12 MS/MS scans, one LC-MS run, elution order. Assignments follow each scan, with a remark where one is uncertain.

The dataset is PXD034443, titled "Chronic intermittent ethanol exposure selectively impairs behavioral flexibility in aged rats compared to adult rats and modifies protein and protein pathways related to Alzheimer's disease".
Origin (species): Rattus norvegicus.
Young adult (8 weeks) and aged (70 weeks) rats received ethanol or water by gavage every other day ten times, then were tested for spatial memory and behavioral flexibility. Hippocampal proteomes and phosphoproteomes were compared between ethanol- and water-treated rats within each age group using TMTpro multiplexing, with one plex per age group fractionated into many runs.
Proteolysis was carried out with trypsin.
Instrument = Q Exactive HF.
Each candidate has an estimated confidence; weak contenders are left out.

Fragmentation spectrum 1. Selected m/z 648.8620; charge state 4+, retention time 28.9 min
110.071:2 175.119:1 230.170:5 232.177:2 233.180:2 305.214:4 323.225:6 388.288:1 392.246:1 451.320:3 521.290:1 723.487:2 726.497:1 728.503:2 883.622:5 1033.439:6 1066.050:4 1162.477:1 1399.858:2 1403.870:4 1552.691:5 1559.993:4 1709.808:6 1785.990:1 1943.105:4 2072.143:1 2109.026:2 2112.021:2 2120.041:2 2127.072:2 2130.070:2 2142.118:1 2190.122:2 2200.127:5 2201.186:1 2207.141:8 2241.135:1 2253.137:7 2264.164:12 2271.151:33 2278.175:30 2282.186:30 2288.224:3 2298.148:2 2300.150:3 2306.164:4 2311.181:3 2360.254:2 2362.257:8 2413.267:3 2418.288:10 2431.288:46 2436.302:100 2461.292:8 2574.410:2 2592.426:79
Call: (+304.21)-SEEGGD(-18.01)GDEK(+304.21)DK(+304.21)K(+304.21) - 0.15; alternatively (+304.21)-SEEGGDGD(-18.01)EK(+304.21)DK(+304.21)K(+304.21) - 0.15; alternatively (+304.21)-SEE(-18.01)GGDGDEK(+304.21)DK(+304.21)K(+304.21) - 0.05; alternatively anything else - 0.65
Explained peaks, assuming the first: 305.21: cleaved tag, 392.25: b1+, 451.32: y1+, 521.29: b2+, 883.62: y2+, 1033.44: b8+, 1162.48: b9+, 1559.99: y5+, 1709.81: b11+, 1943.11: y10+, 2072.14: y11+, 2142.12: b12+, 2201.19: y12+, 2592.43: precursor+

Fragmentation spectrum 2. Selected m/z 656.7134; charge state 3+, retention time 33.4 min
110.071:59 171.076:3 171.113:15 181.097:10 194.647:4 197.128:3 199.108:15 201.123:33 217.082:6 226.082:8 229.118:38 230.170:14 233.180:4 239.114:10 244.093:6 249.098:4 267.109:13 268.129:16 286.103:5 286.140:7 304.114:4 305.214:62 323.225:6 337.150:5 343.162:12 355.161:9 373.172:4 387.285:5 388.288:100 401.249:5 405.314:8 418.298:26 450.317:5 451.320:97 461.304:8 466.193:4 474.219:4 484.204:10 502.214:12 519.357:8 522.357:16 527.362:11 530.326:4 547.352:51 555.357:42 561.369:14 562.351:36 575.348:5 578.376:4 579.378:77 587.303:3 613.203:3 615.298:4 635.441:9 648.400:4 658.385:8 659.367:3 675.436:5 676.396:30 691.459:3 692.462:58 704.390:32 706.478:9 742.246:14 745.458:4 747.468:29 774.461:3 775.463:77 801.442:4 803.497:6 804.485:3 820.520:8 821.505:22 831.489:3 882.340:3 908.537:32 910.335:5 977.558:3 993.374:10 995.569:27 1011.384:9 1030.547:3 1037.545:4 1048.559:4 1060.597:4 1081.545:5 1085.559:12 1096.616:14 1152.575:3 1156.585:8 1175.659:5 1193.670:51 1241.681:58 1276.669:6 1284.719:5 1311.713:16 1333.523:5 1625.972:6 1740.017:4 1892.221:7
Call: VENK(+304.21)PTSSELQK(+304.21) - 0.99
Calculated monoisotopic mass: 1967.1185 Da
Precursor error: -0.0 ppm
Taxon: Rattus norvegicus
Stretches of unproven order: V1-E2
Explained peaks: 201.12: a2+, 229.12: b2+, 268.13: internal-PTS-H2O, 286.10: internal-SSE-H2O, 286.14: internal-PTS, 304.11: internal-SSE, 305.21: cleaved tag, 343.16: b3+, 373.17: internal-PTSS, 451.32: y1+, 502.21: internal-PTSSE, 561.37: y2-H2O+, 562.35: y2-NH3+, 579.38: y2+, 615.30: internal-PTSSEL, 658.39: internal-ENK(+304.21)-H2O, 675.44: y3-NH3+, 676.40: internal-ENK(+304.21), 692.46: y3+, 745.46: internal-NK(+304.21)PT, 747.47: a4+, 775.46: b4+, 803.50: y4-H2O+, 804.49: y4-NH3+, 821.51: y4+, 908.54: y5+, 977.56: y6-H2O+, 995.57: y6+, 1060.60: b7+, 1096.62: y7+, 1175.66: y8-H2O+, 1193.67: y8+, 1276.67: b9+, 1625.97: y9+, 1740.02: y10+

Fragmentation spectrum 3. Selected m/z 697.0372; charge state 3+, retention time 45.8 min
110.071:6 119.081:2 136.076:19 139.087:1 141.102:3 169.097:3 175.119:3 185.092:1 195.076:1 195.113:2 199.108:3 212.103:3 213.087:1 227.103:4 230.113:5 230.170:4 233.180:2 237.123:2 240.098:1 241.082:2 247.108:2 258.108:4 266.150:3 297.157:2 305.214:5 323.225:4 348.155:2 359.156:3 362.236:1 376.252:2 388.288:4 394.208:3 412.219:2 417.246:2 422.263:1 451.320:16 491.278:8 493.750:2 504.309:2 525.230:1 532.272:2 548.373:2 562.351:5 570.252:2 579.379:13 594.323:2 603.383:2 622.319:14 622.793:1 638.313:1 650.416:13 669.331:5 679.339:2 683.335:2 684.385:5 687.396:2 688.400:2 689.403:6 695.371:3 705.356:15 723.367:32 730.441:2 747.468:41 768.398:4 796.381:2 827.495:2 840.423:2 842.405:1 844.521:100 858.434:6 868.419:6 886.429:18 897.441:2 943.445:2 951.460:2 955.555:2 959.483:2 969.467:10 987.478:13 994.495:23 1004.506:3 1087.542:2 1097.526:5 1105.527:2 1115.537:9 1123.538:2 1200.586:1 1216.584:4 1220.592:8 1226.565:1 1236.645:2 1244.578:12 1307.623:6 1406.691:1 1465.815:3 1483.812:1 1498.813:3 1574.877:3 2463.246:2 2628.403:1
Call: (+304.21)-GEMTYTQEPPAQK(+304.21) with an M+1 precursor - 0.99
Calculated monoisotopic mass: 2087.0854 Da
Taxon: Rattus norvegicus
Stretches of unproven order: none
Explained peaks: 136.08: immonium Y, 141.10: internal-PA-CO, 169.10: internal-PA, 195.11: internal-PP, 199.11: internal-EP-CO, 212.10: internal-TQ-H2O, 227.10: internal-EP, 230.11: internal-TQ, 240.10: internal-QE-H2O, 258.11: internal-QE, 266.15: internal-PPA, 297.16: internal-PAQ, 305.21: cleaved tag, 359.16: internal-TQE, 362.24: b1+, 394.21: internal-PPAQ, 451.32: y1+, 491.28: b2+, 562.35: y2-NH3+, 579.38: y2+, 594.32: a3+, 622.32: b3+, 650.42: y3+, 695.37: a4+, 705.36: b4-H2O+, 723.37: b4+, 730.44: y4-NH3+, 747.47: y4+, 827.50: y5-NH3+, 844.52: y5+, 858.43: a5+, 868.42: b5-H2O+, 886.43: b5+, 955.56: y6-H2O+, 959.48: a6+, 969.47: b6-H2O+, 987.48: b6+, 1087.54: a7+, 1097.53: b7-H2O+, 1115.54: b7+, 1216.58: a8+, 1226.57: b8-H2O+, 1244.58: b8+

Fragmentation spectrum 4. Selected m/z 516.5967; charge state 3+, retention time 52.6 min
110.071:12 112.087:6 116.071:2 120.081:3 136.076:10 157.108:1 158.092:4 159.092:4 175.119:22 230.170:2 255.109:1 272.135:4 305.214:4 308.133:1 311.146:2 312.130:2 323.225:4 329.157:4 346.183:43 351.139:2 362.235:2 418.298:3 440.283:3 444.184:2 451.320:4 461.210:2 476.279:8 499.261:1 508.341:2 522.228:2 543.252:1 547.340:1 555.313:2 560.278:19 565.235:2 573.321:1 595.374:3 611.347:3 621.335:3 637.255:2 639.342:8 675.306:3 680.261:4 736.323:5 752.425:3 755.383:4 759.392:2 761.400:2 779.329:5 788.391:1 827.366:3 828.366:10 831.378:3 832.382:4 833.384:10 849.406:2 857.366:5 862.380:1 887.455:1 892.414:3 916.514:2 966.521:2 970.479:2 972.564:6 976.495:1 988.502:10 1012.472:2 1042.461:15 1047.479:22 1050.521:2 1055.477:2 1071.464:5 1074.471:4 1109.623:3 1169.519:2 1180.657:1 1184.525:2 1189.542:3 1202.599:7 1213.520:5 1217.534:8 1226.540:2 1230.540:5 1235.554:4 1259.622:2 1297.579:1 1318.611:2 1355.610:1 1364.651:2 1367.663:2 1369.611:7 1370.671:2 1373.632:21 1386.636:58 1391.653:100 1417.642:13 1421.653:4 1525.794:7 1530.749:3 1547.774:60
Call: (+304.21)-GNYLVDVDGNR with a sodium ion in place of a proton (+21.982 Da); the site is not settled - 0.90
Taxon: Rattus norvegicus
Explained peaks: 112.09: immonium R-NH3, 136.08: immonium Y, 157.11: y1-H2O+, 158.09: y1-NH3+, 175.12: y1+, 272.14: y2-NH3+, 305.21: cleaved tag, 329.16: y3-NH3+, 346.18: y3+, 362.24: b1+, 444.18: y4-NH3+, 461.21: y4+, 476.28: b2+, 543.25: y5-NH3+, 560.28: y5+, 611.35: a3+, 621.34: b3-H2O+, 639.34: b3+, 680.26: y6-NH3+, 752.43: b4+, 779.33: y7-NH3+, 892.41: y8-NH3+, 988.50: b6+, 1055.48: y9-NH3+, 1169.52: y10-NH3+, 1202.60: b8+, 1259.62: b9+, 1547.77: precursor+

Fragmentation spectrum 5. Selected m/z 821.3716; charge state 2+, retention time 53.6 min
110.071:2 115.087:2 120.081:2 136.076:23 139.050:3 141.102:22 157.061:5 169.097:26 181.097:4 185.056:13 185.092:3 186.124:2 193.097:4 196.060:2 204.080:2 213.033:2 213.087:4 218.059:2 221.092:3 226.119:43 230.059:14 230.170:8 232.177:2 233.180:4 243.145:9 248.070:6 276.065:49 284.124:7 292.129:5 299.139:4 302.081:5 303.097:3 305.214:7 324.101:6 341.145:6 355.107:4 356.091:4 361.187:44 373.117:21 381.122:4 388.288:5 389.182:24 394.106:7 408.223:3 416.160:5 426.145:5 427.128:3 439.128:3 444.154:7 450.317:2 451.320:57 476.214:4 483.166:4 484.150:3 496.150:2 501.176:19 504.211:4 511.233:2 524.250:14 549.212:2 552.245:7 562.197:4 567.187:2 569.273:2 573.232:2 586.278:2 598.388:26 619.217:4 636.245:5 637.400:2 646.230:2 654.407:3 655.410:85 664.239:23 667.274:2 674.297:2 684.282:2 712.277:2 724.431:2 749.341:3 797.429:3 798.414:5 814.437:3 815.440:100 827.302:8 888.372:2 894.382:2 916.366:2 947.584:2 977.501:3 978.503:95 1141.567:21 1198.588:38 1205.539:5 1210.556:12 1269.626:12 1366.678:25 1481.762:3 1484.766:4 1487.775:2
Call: C(+57.02)DPAGYYC(+57.02)GFK(+304.21) - 0.99
Calculated monoisotopic mass: 1640.7288 Da
Precursor error: -0.1 ppm
Taxon: Rattus norvegicus
Stretches of unproven order: C1-D2
Explained peaks: 120.08: immonium F, 136.08: immonium Y, 141.10: internal-PA-CO, 169.10: internal-PA, 185.09: internal-DP-CO, 193.10: internal-GY-CO, 213.09: internal-DP, 218.06: internal-C(+57.02)G, 221.09: internal-GY, 226.12: internal-PAG, 248.07: a2+, 276.07: b2+, 284.12: internal-DPA, 292.13: internal-AGY, 305.21: cleaved tag, 324.10: internal-YC(+57.02), 341.15: internal-DPAG, 355.11: b3-H2O+, 373.12: b3+, 381.12: internal-YC(+57.02)G, 389.18: internal-PAGY, 416.16: a4+, 426.15: b4-H2O+, 444.15: b4+, 451.32: y1+, 483.17: b5-H2O+, 501.18: b5+, 552.25: internal-PAGYY, 598.39: y2+, 636.25: a6+, 637.40: y3-H2O+, 646.23: b6-H2O+, 655.41: y3+, 664.24: b6+, 712.28: internal-PAGYYC(+57.02), 797.43: y4-H2O+, 798.41: y4-NH3+, 815.44: y4+, 827.30: b7+, 978.50: y5+, 1141.57: y6+, 1198.59: y7+, 1269.63: y8+, 1366.68: y9+

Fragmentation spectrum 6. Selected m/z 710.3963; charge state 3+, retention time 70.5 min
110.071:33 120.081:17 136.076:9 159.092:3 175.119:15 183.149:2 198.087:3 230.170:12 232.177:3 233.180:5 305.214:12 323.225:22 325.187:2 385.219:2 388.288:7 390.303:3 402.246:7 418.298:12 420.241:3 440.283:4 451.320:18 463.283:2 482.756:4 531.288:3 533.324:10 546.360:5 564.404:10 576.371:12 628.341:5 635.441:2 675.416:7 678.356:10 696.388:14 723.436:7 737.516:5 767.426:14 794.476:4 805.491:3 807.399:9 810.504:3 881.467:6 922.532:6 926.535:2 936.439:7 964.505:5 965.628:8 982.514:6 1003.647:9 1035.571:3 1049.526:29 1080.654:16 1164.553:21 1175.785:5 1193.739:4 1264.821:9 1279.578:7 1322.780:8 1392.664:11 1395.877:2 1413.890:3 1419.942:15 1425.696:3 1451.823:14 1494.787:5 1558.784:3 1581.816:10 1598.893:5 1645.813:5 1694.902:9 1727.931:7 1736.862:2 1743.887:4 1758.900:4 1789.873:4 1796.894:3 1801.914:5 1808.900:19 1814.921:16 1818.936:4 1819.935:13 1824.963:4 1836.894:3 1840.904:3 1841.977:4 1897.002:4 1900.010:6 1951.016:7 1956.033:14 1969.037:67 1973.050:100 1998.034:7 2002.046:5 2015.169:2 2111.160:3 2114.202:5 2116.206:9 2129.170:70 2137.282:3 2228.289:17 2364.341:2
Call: (+304.21)-K(+304.21)LDDIEEFENIR - 0.99
Calculated monoisotopic mass: 2128.1661 Da
Precursor error: +0.4 ppm
Taxon: Rattus norvegicus
Cleavage: one end was not made by the enzyme
Stretches of unproven order: none
Explained peaks: 120.08: immonium F, 175.12: y1+, 305.21: cleaved tag, 385.22: y3-NH3+, 402.25: y3+, 531.29: y4+, 678.36: y5+, 737.52: b1+, 807.40: y6+, 936.44: y7+, 965.63: b3+, 1049.53: y8+, 1080.65: b4+, 1164.55: y9+, 1193.74: b5+, 1279.58: y10+, 1322.78: b6+, 1392.66: y11+, 1451.82: b7+, 1598.89: b8+, 1727.93: b9+, 1824.96: b10-NH3+, 1841.98: b10+, 2129.17: precursor+

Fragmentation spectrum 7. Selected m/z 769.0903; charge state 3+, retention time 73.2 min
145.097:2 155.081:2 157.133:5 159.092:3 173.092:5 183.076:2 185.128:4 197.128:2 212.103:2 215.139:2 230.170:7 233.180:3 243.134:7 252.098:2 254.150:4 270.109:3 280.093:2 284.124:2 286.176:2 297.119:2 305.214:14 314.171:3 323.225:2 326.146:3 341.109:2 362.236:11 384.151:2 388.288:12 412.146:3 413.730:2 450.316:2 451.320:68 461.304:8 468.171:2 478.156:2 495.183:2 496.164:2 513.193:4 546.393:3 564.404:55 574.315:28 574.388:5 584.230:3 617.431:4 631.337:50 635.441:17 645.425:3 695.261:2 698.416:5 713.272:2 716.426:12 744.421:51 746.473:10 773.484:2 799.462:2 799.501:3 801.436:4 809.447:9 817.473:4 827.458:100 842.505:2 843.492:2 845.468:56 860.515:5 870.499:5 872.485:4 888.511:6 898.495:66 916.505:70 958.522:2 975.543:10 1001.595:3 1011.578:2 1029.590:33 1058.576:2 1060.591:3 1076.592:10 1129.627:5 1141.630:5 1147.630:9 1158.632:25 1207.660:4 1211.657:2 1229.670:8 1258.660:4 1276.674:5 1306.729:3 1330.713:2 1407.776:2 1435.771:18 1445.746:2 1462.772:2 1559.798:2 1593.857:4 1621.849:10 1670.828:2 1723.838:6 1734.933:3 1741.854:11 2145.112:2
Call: (+304.21)-GPDGLTALEATDNQ(-17.03)AIK(+304.21) - 0.40; alternatively (+304.21)-GPDGLTALEATDN(-17.03)QAIK(+304.21) - 0.35; alternatively anything else - 0.25
Explained peaks, assuming the first: 145.10: internal-TA-CO, 155.08: internal-Q(-17.03)A-CO, 157.13: internal-AL-CO, 173.09: internal-TA, 183.08: internal-Q(-17.03)A, 185.13: internal-AL, 197.13: internal-LT-H2O, 215.14: internal-LT, 243.13: internal-LE, 270.11: internal-PDG, 286.18: internal-LTA, 297.12: internal-NQ(-17.03)A, 305.21: cleaved tag, 314.17: internal-ALE, 341.11: internal-DNQ(-17.03), 362.24: b1+, 412.15: internal-DNQ(-17.03)A, 451.32: y1+, 546.39: y2-H2O+, 564.40: y2+, 574.32: b3+, 617.43: y3-H2O+, 631.34: b4+, 635.44: y3+, 716.43: a5+, 744.42: b5+, 746.47: y4+, 817.47: a6+, 827.46: b6-H2O+, 843.49: y5-NH3+, 845.47: b6+, 860.52: y5+, 888.51: a7+, 898.50: b7-H2O+, 916.51: b7+, 958.52: y6-NH3+, 975.54: y6+, 1001.60: a8+, 1011.58: b8-H2O+, 1029.59: b8+, 1058.58: y7-H2O+, 1076.59: y7+, 1129.63: y8-H2O+, 1147.63: y8+, 1158.63: b9+, 1211.66: b10-H2O+, 1229.67: b10+, 1258.66: y9-H2O+, 1276.67: y9+, 1330.71: b11+, 1445.75: b12+, 1559.80: b13+, 1670.83: b14+, 1723.84: b15-H2O+, 1741.85: b15+

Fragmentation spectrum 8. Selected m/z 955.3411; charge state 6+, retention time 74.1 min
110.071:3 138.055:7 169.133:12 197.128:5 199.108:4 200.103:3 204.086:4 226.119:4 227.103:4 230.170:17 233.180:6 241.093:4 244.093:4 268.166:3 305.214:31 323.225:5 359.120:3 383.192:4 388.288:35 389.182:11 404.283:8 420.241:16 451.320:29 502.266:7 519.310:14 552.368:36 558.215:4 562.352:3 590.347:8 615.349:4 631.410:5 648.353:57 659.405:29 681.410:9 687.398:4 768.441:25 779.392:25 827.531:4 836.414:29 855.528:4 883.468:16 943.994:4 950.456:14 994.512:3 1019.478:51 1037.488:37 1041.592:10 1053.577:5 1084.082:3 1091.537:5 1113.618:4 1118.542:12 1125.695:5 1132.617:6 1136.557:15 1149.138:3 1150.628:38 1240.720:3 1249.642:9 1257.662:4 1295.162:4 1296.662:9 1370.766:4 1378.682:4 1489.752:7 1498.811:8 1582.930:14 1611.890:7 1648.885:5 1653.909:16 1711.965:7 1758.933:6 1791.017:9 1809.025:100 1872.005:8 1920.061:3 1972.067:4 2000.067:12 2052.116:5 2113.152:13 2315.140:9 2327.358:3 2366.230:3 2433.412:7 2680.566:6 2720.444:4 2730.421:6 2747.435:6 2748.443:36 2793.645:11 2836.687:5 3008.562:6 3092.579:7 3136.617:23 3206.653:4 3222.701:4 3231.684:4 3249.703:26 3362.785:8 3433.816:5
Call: (+304.21)-DVEMGNSVIEEN(+0.98)EMK(+304.21)K(+304.21)PYQLIAQDNEPEK(+304.21)PVADSETK(+304.21) - 0.85; alternatively anything else - 0.15
Calculated monoisotopic mass: 5726.0025 Da
Precursor error: +0.1 ppm
Taxon: Rattus norvegicus
Stretches of unproven order: E11-K15, P17-Y18, Q19-I21, A22-Q23, N25-E26, V31-A32
Explained peaks: 169.13: internal-PV-CO, 197.13: internal-PV, 199.11: internal-EP-CO, 200.10: internal-AQ, 227.10: internal-EP, 244.09: internal-QD, 268.17: internal-PVA, 305.21: cleaved tag, 359.12: internal-DNE, 383.19: internal-PVAD, 389.18: internal-PYQ, 420.24: b1+, 451.32: y1+, 502.27: internal-PYQL, 519.31: b2+, 552.37: y2+, 562.35: internal-EK(+304.21), 615.35: internal-PYQLI, 648.35: b3+, 659.41: internal-PEK(+304.21), 681.41: y3+, 768.44: y4+, 779.39: b4+, 836.41: b5+, 855.53: internal-PEK(+304.21)PV, 883.47: y5+, 950.46: b6+, 1019.48: b7-H2O+, 1037.49: b7+, 1053.58: y7+, 1084.08: y14++, 1118.54: b8-H2O+, 1125.70: internal-EMK(+304.21)K(+304.21), 1132.62: y8-H2O+, 1136.56: b8+, 1150.63: y8+, 1249.64: b9+, 1378.68: b10+, 1582.93: y9+, 1711.97: y10+, 1791.02: y11-H2O+, 1809.03: y11+, 1920.06: y12-H2O+, 2052.12: y13+, 2315.14: b15+, 2366.23: y16+, 2720.44: y19+, 2730.42: b16-NH3+, 2747.44: b16+, 3231.68: b20-NH3+

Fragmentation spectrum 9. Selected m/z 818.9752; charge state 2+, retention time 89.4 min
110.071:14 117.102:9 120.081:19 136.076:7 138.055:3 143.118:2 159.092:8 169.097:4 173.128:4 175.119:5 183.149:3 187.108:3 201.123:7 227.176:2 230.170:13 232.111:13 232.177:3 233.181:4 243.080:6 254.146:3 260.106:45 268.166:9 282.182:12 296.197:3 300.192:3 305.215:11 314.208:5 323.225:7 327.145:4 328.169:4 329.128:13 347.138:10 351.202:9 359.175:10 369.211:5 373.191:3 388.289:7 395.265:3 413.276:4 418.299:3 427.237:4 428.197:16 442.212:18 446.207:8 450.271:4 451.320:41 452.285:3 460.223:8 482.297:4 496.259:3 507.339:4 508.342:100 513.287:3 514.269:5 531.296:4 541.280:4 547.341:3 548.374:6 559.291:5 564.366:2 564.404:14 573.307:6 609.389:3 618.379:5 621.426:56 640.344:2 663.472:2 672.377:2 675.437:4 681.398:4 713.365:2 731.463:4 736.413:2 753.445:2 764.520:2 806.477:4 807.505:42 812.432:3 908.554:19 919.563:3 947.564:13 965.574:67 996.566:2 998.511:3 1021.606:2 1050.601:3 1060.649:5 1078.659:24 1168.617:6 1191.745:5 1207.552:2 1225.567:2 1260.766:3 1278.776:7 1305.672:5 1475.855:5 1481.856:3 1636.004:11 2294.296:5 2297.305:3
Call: VC(+57.02)VSLLGTWIGK(+304.21) - 0.99
Calculated monoisotopic mass: 1635.9343 Da
Precursor error: +1.0 ppm
Taxon: Rattus norvegicus
Stretches of unproven order: V1-C2
Explained peaks: 159.09: immonium W, 169.10: internal-VS-H2O, 173.13: internal-SL-CO, 187.11: internal-VS, 201.12: internal-SL, 227.18: internal-LL, 232.11: a2+, 260.11: b2+, 282.18: internal-VSL-H2O, 296.20: internal-SLL-H2O, 300.19: internal-VSL, 305.22: cleaved tag, 314.21: internal-SLL, 329.13: internal-C(+57.02)VS-H2O, 347.14: internal-C(+57.02)VS, 359.18: b3+, 413.28: internal-VSLL, 428.20: b4-H2O+, 446.21: b4+, 451.32: y1+, 460.22: internal-C(+57.02)VSL, 508.34: y2+, 531.30: a5+, 541.28: b5-H2O+, 559.29: b5+, 621.43: y3+, 672.38: b6+, 807.51: y4+, 812.43: b8-H2O+, 908.55: y5+, 947.56: y6-H2O+, 965.57: y6+, 998.51: b9-H2O+, 1060.65: y7-H2O+, 1078.66: y7+, 1168.62: b11-H2O+, 1191.75: y8+, 1260.77: y9-H2O+, 1278.78: y9+

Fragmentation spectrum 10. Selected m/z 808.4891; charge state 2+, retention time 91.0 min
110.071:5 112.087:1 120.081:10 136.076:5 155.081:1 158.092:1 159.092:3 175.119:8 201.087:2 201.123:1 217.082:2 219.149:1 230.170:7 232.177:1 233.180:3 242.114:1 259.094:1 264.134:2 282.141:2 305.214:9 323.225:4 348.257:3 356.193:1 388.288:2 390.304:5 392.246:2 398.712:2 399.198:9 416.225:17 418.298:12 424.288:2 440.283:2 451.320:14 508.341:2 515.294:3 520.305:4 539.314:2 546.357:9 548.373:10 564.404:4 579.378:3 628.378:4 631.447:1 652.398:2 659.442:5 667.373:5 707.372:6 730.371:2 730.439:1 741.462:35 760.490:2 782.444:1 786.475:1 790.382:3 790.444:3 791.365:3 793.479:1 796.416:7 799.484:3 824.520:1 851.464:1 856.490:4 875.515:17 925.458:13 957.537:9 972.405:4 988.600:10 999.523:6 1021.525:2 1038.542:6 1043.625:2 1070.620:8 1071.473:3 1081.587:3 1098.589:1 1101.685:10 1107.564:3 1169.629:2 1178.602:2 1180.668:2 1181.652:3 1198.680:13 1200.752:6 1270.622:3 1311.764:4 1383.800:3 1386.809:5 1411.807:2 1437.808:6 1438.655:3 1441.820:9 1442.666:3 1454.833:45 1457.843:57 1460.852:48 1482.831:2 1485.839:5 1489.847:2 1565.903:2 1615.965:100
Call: (+304.21)-LQITDLLVPGSR - 0.99
Calculated monoisotopic mass: 1614.9629 Da
Precursor error: +0.4 ppm
Taxon: Rattus norvegicus
Cleavage: one end was not made by the enzyme
Stretches of unproven order: P9-S11
Explained peaks: 112.09: immonium R-NH3, 158.09: y1-NH3+, 175.12: y1+, 242.11: internal-PGS, 305.21: cleaved tag, 390.30: a1+, 399.20: y4-NH3+, 416.23: y4+, 418.30: b1+, 515.29: y5+, 546.36: b2+, 628.38: y6+, 631.45: a3+, 659.44: b3+, 741.46: y7+, 760.49: b4+, 799.48: precursor-H2O++, 856.49: y8+, 875.52: b5+, 957.54: y9+, 988.60: b6+, 1070.62: y10+, 1101.69: b7+, 1180.67: y11-H2O+, 1181.65: y11-NH3+, 1198.68: y11+, 1200.75: b8+, 1615.97: precursor+

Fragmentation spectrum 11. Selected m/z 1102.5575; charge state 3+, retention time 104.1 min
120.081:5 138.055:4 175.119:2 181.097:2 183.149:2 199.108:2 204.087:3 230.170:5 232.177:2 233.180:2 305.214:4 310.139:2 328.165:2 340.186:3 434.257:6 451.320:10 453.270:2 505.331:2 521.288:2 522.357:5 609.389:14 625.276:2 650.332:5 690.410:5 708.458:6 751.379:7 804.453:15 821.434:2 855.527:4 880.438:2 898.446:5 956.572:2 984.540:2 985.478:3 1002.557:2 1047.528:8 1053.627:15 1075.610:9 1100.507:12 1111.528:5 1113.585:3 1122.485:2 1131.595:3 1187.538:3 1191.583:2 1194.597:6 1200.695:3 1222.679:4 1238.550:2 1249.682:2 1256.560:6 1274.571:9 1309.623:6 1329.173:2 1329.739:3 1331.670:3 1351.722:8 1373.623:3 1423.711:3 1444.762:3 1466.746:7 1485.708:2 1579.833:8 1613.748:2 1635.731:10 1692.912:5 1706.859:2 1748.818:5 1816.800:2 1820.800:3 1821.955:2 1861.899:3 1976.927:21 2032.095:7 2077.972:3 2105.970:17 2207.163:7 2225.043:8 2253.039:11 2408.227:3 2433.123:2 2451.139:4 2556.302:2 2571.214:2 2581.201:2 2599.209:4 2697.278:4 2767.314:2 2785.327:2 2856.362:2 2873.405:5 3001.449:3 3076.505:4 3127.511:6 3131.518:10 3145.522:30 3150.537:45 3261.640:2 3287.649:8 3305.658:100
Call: (+304.21)-ESETFSDSSPIEIIDEFPTFVSAK(+304.21) plus a sodium ion in place of a proton (+21.982 Da), site not determined - 0.90
Taxon: Rattus norvegicus
Explained peaks: 120.08: immonium F, 305.21: cleaved tag, 434.26: b1+, 451.32: y1+, 505.33: y2-NH3+, 521.29: b2+, 522.36: y2+, 609.39: y3+, 650.33: b3+, 708.46: y4+, 751.38: b4+, 855.53: y5+, 880.44: b5-H2O+, 898.45: b5+, 956.57: y6+, 985.48: b6+, 1053.63: y7+, 1100.51: b7+, 1187.54: b8+, 1200.70: y8+, 1256.56: b9-H2O+, 1274.57: b9+, 1329.74: y9+, 1444.76: y10+, 1635.73: b12+, 1748.82: b13+, 1821.96: y13+, 1861.90: b14+, 1976.93: b15+, 2032.10: y15+, 2077.97: a16+, 2105.97: b16+, 2225.04: a17+, 2253.04: b17+, 2408.23: y19+, 2433.12: b19-H2O+, 2451.14: b19+, 2697.28: b21+, 3305.66: precursor+

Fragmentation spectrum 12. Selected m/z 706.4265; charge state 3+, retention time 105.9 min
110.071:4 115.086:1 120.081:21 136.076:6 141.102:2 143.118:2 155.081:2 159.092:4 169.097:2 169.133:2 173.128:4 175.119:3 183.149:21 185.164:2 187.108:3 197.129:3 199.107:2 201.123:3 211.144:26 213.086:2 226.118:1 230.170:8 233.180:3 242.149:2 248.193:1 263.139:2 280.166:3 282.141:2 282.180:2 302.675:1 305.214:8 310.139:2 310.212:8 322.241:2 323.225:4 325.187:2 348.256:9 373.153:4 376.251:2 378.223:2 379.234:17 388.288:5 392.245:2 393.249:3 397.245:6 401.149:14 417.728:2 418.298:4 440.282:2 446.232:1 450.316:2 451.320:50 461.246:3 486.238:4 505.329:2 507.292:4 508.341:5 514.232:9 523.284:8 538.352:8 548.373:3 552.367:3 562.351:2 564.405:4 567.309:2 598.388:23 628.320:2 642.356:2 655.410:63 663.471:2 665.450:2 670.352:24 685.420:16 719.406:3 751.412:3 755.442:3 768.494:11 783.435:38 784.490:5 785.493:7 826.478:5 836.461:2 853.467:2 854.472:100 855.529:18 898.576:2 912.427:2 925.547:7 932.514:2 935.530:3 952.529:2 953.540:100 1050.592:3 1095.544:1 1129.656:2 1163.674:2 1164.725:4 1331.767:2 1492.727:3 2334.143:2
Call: (+304.21)-W(+31.99)FLAVPLVSLGFK(+304.21) - 0.90
Calculated monoisotopic mass: 2116.2582 Da
Precursor error: -0.2 ppm
Taxon: Rattus norvegicus
Stretches of unproven order: none
Explained peaks: 120.08: immonium F, 159.09: immonium W, 169.10: internal-VS-H2O, 169.13: internal-VP-CO, 173.13: internal-SL-CO, 183.15: internal-PL-CO, 187.11: internal-VS, 197.13: internal-VP, 201.12: internal-SL, 211.14: internal-PL, 305.21: cleaved tag, 310.21: internal-VPL, 397.25: internal-PLVS, 451.32: y1+, 523.28: b1+, 598.39: y2+, 642.36: a2+, 655.41: y3+, 670.35: b2+, 755.44: a3+, 768.49: y4+, 783.44: b3+, 826.48: a4+, 836.46: b4-H2O+, 854.47: b4+, 855.53: y5+, 925.55: a5+, 935.53: b5-H2O+, 953.54: b5+, 1050.59: b6+, 1163.67: b7+, 1164.73: y8+, 1331.77: b9-H2O+